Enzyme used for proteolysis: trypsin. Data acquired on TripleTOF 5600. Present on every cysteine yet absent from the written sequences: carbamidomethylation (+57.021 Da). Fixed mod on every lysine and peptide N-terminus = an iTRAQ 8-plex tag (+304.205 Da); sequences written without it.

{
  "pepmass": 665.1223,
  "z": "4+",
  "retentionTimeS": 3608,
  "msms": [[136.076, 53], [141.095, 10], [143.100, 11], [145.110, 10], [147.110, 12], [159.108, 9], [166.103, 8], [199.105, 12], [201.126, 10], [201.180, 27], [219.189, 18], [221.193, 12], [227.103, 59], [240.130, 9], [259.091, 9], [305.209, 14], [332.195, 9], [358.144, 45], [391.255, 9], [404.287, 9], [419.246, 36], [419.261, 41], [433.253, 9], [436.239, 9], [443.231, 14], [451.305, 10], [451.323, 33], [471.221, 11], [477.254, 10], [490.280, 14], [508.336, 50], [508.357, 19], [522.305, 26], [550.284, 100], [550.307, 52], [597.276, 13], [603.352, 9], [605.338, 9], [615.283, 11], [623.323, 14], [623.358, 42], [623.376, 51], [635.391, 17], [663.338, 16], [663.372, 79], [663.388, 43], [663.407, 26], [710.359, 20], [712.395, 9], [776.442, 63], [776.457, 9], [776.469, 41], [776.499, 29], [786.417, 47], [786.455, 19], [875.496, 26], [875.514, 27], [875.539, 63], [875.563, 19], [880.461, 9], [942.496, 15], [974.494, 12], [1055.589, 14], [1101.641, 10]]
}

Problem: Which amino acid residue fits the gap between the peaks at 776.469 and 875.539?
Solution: The difference is 99.070, which corresponds to valine (V), residue mass 99.068.

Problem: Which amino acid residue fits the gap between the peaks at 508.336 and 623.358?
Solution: They sit 115.022 apart, and that matches asparagine (N) with deamidation (residue mass 115.027).

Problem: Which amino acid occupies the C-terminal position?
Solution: K, that is, lysine.

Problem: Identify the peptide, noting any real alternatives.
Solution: NMIIVPEMIGSIIGVYN[Deamidated]GK
Estimated confidence: 98%

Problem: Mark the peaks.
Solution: [(875.539, "b5"), (136.076, "Imm-Y"), (550.307, "b2"), (508.336, "y2"), (786.417, "y4"), (358.144, "int(PEM)"), (663.388, "b3"), (623.358, "y3"), (776.469, "b4"), (419.261, "b1"), (451.323, "y1"), (522.305, "a2"), (635.391, "a3"), (1055.589, "y7"), (615.283, "int(PEMIGS)"), (1101.641, "b7"), (391.255, "a1")]

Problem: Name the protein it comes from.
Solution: Protein FAR1-RELATED SEQUENCE (Ahy_A06g026381, A0A445CKC1), residues 96 to 114; it is shared, with other genes numbering 4.

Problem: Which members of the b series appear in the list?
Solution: b1, b2, b3, b4, b5 and b7.

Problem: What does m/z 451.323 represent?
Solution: m/z 451.323, ion y1, the last residue (K), charge 1+.

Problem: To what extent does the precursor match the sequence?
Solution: The theoretical value, m/z 665.1271, yields a relative error of -7.2 ppm.